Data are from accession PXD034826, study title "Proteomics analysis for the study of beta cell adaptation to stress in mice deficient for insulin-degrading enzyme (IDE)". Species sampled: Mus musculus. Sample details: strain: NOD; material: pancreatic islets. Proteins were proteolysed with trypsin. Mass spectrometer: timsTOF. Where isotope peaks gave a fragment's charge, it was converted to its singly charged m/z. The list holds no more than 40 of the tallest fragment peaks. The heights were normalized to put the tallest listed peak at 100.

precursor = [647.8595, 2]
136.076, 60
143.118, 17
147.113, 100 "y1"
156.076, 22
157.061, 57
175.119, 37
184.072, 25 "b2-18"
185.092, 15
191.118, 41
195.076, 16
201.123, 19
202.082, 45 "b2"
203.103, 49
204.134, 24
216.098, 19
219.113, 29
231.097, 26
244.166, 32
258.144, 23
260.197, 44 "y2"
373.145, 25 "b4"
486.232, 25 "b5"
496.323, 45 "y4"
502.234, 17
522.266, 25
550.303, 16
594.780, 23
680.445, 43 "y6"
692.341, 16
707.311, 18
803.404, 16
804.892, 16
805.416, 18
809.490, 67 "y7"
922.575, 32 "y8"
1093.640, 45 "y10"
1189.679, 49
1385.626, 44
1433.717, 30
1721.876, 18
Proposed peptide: (+57.02)-GSGNLEAIHVIK - 70% / something unlisted - 30%